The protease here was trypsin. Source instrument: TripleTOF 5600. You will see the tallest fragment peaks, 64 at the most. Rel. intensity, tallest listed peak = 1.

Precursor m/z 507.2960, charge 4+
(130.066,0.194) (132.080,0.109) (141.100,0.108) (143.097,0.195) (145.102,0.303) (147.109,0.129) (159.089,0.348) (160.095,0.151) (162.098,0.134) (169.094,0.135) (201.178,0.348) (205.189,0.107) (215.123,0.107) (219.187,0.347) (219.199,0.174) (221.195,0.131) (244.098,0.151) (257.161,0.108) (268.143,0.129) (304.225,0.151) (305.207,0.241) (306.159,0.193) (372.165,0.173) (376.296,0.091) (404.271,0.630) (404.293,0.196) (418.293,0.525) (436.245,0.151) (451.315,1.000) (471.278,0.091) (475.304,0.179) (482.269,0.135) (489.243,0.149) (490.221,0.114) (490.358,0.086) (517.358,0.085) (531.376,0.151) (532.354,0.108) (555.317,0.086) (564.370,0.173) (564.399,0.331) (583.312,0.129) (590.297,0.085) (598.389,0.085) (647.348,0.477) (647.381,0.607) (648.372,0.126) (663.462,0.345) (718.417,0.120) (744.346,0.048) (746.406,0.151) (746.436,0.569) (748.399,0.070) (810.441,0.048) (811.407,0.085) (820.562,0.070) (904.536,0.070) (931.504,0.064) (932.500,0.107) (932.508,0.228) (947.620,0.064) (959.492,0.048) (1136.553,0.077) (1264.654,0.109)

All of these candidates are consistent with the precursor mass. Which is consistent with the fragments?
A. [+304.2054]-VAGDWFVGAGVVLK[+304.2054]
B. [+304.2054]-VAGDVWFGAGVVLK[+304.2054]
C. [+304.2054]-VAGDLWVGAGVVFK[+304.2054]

Answer: B

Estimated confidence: very strong
Peak annotations: y1 = 451.315; b1 = 404.271; b4 = 647.381; b5 = 746.436; imm W = 159.089; y3 = 663.462; y2 = 564.399; tag ion = 305.207; b6 = 932.508; b2 = 475.304; b10 = 1264.654; b3 = 532.354; a1 = 376.296; b8 = 1136.553; y7 = 947.620